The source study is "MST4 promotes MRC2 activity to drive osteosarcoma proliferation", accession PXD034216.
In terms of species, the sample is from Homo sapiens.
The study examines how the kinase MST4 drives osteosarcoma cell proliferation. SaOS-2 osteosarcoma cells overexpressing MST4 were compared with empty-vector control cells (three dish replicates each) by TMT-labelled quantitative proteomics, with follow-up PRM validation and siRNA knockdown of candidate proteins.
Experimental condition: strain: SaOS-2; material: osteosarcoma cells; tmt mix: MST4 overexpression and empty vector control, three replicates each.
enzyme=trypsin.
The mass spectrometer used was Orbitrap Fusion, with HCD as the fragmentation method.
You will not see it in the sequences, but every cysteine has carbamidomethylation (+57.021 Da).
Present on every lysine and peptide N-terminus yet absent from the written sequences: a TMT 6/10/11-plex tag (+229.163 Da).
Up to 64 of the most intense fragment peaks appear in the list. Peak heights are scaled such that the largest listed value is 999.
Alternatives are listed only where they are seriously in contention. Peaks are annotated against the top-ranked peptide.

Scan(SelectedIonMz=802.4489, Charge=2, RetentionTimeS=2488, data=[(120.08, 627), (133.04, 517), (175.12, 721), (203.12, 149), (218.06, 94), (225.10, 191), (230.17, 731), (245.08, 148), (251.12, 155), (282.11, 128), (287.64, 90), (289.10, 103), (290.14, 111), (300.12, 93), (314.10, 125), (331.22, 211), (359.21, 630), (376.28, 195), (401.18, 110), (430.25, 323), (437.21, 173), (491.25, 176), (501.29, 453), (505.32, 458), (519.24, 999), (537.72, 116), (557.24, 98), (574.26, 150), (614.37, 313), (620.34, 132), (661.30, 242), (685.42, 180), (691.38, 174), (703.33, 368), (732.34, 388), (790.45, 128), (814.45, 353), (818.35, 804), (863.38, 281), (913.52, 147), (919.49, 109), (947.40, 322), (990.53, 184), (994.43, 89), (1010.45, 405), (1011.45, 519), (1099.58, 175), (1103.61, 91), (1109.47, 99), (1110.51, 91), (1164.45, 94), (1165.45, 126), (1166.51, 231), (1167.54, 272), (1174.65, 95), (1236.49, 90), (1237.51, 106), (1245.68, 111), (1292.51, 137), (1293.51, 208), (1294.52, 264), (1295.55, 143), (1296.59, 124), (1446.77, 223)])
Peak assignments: 376.28 (y1+ +K); 505.32 (y2+ +E); 620.34 (y3+ +D); 691.38 (y4+ +A); 790.45 (y5+ +V); 919.49 (y6+ +E); 990.53 (y7+ +A); 1103.61 (y8+ +L); 1174.65 (y9+ +A); 1245.68 (y10+ +A); 359.21 (b1+ +E); 430.25 (b2+ +A); 501.29 (b3+ +A); 614.37 (b4+ +L); 814.45 (b6+ +AE); 913.52 (b7+ +V); 1099.58 (b9+ +AD); 331.22 (a1+); 230.17 (cleaved tag)
Assignment: EAALAEVADEK (0.99)
Formula: C64[13C]8H120N14[15N]2O24; Monoisotopic mass: 1602.8870 Da; Precursor error: -2.4 ppm; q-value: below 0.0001; Protein match: Condensin complex subunit 2 (NCAPH, Q15003); Species: Homo sapiens; Precursor neutral mass: 1602.883 Da